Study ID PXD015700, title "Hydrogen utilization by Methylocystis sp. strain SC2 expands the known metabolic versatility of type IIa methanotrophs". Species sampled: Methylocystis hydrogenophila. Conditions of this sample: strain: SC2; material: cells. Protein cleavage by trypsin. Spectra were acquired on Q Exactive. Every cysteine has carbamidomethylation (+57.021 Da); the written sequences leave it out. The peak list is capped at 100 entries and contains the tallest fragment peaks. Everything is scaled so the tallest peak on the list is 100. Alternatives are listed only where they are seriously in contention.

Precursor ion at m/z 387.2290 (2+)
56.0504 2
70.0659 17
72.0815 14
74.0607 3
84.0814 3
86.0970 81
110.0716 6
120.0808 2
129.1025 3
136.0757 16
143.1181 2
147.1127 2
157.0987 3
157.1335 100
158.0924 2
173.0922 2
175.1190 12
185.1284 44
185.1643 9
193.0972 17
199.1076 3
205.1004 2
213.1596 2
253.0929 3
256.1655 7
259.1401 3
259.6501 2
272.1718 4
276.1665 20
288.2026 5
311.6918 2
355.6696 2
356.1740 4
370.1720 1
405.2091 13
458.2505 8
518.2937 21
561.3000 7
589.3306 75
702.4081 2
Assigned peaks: 175.1190 -> y1 +R; 276.1665 -> y2 +T; 405.2091 -> y3 +E; 518.2937 -> y4 +L; 259.6501 -> y4^2; 589.3306 -> y5 +A; 702.4081 -> y6 +L; 185.1284 -> b2 +AL; 256.1655 -> b3 +A; 158.0924 -> y1-NH3; 259.1401 -> y2-NH3; 157.1335 -> a2; 74.0607 -> imm T; 86.0970 -> imm L/I
Best match: ALALETR
Assignment confidence: confident, 99%
Runners-up: none
Modified residues: none
Calculated monoisotopic mass: 772.4443 Da
Mass error: -1.1 ppm
Share of listed intensity explained: 73%
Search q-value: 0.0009
Protein: Indole-3-glycerol phosphate synthase (trpC, A0ABX6EKE5)
Order not fixed by the main ion series: none